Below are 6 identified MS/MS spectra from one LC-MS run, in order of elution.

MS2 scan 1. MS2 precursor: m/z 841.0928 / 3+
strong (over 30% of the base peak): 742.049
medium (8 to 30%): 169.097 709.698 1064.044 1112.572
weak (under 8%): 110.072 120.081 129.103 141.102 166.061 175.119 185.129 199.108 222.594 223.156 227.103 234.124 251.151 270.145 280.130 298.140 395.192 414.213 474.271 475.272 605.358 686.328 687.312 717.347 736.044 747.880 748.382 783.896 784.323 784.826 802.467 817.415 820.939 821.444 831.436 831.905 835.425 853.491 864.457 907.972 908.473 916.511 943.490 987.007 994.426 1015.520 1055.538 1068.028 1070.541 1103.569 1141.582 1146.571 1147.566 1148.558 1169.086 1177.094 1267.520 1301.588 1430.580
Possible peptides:
  APEPPGSASSSSQESLRPPAAALASR (probable, 90%)
Annotation: 141.102 -> a2 | 169.097 -> b2 | 175.119 -> y1 | 270.145 -> a3 | 280.130 -> b3-H2O | 298.140 -> b3 | 395.192 -> b4 | 605.358 -> y12 2+ | 742.049 -> y23 3+ | 817.415 -> y25 3+ | 820.939 -> y16 2+ | 821.444 -> y16 2+ iso1 | 835.425 -> precursor-NH3 3+ | 853.491 -> y9 | 864.457 -> y17 2+ | 907.972 -> y18 2+ | 908.473 -> y18 2+ iso1 | 943.490 -> y19 2+ | 987.007 -> y20 2+ | 1015.520 -> y21 2+ | 1055.538 -> y22-NH3 2+ | 1064.044 -> y22 2+ | 1103.569 -> y23-H2O 2+ | 1112.572 -> y23 2+ | 1177.094 -> y24 2+

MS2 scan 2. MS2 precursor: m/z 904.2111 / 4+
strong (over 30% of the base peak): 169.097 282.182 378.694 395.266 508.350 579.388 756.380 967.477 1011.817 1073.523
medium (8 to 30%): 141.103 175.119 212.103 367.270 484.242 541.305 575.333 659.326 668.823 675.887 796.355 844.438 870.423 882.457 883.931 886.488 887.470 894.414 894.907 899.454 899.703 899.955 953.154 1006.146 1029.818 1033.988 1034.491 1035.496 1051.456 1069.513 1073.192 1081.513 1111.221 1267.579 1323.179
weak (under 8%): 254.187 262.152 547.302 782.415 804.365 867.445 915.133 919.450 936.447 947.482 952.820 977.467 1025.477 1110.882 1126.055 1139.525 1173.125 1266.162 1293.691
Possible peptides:
  (ac)-AGLLLAPGHQGPQRPVKDEPQDGENPNPPNWSR (probable, 90%)
Annotation: 175.119 -> y1 | 262.152 -> y2 | 282.182 -> int. LAP | 378.694 -> y6 2+ | 395.266 -> int. LLAP | 484.242 -> y8 2+ | 659.326 -> y5 | 756.380 -> y6 | 804.365 -> y14 2+ | 870.423 -> y7 | 899.703 -> precursor-H2O 4+ | 899.955 -> precursor-NH3 4+ | 967.477 -> y8 | 1011.817 -> y27 3+ | 1035.496 -> y28 3+ | 1073.192 -> y29 3+ | 1073.523 -> y29 3+ iso1 | 1081.513 -> y9 | 1110.882 -> y30 3+ | 1111.221 -> y30 3+ iso1 | 1267.579 -> y11

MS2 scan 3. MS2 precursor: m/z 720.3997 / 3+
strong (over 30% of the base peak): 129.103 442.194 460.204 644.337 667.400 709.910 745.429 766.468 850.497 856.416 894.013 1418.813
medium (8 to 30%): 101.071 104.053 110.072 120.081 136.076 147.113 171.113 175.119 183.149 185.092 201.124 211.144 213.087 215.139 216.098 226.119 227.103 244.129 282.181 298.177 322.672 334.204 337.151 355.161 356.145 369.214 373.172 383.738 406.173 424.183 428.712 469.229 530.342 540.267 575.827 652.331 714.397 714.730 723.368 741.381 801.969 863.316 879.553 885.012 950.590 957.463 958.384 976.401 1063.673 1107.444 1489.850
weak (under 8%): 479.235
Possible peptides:
  EDKSPIAPEELALVHNLRK (secure, 99%)
Annotation: 110.072 -> imm H | 129.103 -> y1-H2O | 147.113 -> y1 | 183.149 -> int. PI-CO | 185.092 -> int. SP | 211.144 -> int. PI | 227.103 -> int. PE | 244.129 -> int. DK | 282.181 -> int. PIA | 298.177 -> int. SPI | 334.204 -> y5 2+ | 355.161 -> b3-H2O | 356.145 -> b3-NH3 | 369.214 -> int. SPIA | 373.172 -> b3 | 383.738 -> y6 2+ | 442.194 -> b4-H2O | 460.204 -> b4 | 469.229 -> int. PEEL | 530.342 -> y4 | 540.267 -> int. PEELA | 652.331 -> b6-H2O | 667.400 -> y5 | 709.910 -> y12 2+ | 714.397 -> precursor-H2O 3+ | 714.730 -> precursor-NH3 3+ | 723.368 -> b7-H2O | 741.381 -> b7 | 745.429 -> y13 2+ | 766.468 -> y6 | 801.969 -> y14 2+ | 850.497 -> y15 2+ | 879.553 -> y7 | 885.012 -> y16-H2O 2+ | 894.013 -> y16 2+ | 950.590 -> y8 | 1063.673 -> y9 | 1418.813 -> y12 | 1489.850 -> y13

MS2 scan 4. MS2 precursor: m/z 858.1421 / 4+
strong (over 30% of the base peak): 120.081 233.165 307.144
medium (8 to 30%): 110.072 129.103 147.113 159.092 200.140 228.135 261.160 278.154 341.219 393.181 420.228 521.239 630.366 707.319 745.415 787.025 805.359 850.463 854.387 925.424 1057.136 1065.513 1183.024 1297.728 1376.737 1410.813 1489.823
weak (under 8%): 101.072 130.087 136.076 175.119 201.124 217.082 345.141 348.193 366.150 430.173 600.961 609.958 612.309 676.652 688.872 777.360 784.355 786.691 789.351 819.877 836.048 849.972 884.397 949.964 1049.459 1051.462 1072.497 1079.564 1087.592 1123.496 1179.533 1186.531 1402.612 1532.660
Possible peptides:
  FISEQVSHHPPISAC(cam)HAESENFAFWQDMK (secure, 99%)
Annotation: 101.072 -> imm Q | 110.072 -> imm H | 120.081 -> imm F | 129.103 -> y1-H2O | 130.087 -> y1-NH3 | 147.113 -> y1 | 159.092 -> imm W | 200.140 -> int. QV-CO | 201.124 -> int. IS | 217.082 -> int. SE | 228.135 -> int. QV | 233.165 -> a2 | 261.160 -> b2 | 278.154 -> y2 | 345.141 -> int. SEQ | 348.193 -> b3 | 393.181 -> y3 | 430.173 -> int. WQD | 521.239 -> y4 | 609.958 -> b16 3+ | 676.652 -> b18 3+ | 707.319 -> y5 | 786.691 -> b21 3+ | 787.025 -> b21 3+ iso1 | 854.387 -> y6 | 925.424 -> y7 | 1051.462 -> b27 3+ | 1057.136 -> y27 3+ | 1065.513 -> b9 | 1072.497 -> y8 | 1179.533 -> b21 2+ | 1183.024 -> y20 2+ | 1186.531 -> y9 | 1402.612 -> y11

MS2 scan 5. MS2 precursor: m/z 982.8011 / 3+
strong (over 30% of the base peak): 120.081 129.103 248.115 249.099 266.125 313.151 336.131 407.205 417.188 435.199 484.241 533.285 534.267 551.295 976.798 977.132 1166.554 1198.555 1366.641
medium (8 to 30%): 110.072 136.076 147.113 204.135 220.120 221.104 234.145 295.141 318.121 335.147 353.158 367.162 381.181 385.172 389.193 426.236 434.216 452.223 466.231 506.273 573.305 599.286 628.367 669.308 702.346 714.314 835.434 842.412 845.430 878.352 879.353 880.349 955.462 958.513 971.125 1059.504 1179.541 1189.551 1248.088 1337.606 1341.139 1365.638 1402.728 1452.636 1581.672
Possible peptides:
  QHSVVPSQIFELEDGTSSYKDFAM(ox)SK (secure, 99%)
Annotation: 110.072 -> imm H | 120.081 -> imm F | 129.103 -> y1-H2O | 136.076 -> imm Y | 147.113 -> y1 | 234.145 -> y2 | 248.115 -> b2-H2O | 249.099 -> b2-NH3 | 266.125 -> b2 | 295.141 -> int. PSQ-H2O | 313.151 -> int. PSQ | 335.147 -> b3-H2O | 336.131 -> b3-NH3 | 353.158 -> b3 | 381.181 -> y3 | 426.236 -> int. PSQI | 434.216 -> b4-H2O | 435.199 -> b4-NH3 | 452.223 -> b4 | 466.231 -> int. SSYK | 533.285 -> b5-H2O | 534.267 -> b5-NH3 | 551.295 -> b5 | 573.305 -> int. PSQIF | 599.286 -> y5 | 669.308 -> y12 2+ | 702.346 -> int. PSQIFE | 714.314 -> y6 | 842.412 -> y7 | 845.430 -> b8-H2O | 958.513 -> b9-H2O | 976.798 -> precursor-H2O 3+ | 977.132 -> precursor-NH3 3+ | 1166.554 -> y21-CH4SO 2+ | 1179.541 -> y10 | 1189.551 -> y21-H2O 2+ | 1198.555 -> y21 2+ | 1248.088 -> b22 2+ | 1337.606 -> y12 | 1341.139 -> y24 2+ | 1452.636 -> y13 | 1581.672 -> y14

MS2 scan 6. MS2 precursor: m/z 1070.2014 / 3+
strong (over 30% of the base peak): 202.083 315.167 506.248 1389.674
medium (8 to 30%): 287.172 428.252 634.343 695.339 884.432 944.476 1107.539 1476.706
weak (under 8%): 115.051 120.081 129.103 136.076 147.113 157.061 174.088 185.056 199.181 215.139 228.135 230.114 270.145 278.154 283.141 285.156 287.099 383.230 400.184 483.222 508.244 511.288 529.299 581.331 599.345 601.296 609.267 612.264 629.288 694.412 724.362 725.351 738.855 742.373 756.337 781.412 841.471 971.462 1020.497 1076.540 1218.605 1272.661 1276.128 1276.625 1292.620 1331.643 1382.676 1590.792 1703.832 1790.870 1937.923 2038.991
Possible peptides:
  SNLLTQDNGILTFSNLSPGQYYFKPMMK selected as M+1 (probable, 90%)
Annotation: 120.081 -> imm F | 129.103 -> y1-H2O | 136.076 -> imm Y | 147.113 -> y1 | 174.088 -> a2 | 185.056 -> b2-NH3 | 202.083 -> b2 | 215.139 -> int. LT | 228.135 -> int. NL | 230.114 -> int. TQ | 278.154 -> y2 | 283.141 -> int. PGQ | 285.156 -> int. NGI | 287.099 -> int. DNG | 287.172 -> a3 | 315.167 -> b3 | 400.184 -> int. DNGI | 428.252 -> b4 | 506.248 -> y4 | 511.288 -> b5-H2O | 529.299 -> b5 | 609.267 -> int. PGQYY | 634.343 -> y5 | 695.339 -> y11 2+ | 738.855 -> y12 2+ | 756.337 -> int. PGQYYF | 781.412 -> y6 | 944.476 -> y7 | 1076.540 -> y18 2+ | 1107.539 -> y8 | 1218.605 -> y21 2+ | 1276.128 -> y22 2+ | 1276.625 -> y22 2+ iso1 | 1292.620 -> y10 | 1331.643 -> y23-NH3 2+ | 1389.674 -> y11 | 1476.706 -> y12 | 1703.832 -> y14 | 1790.870 -> y15 | 1937.923 -> y16 | 2038.991 -> y17

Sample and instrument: This sample is of Homo sapiens origin. Sample details: material: bladder tissue; method: LC-MS/MS, Q Exactive HF. Proteolysis was carried out with trypsin. Fragmentation method: HCD.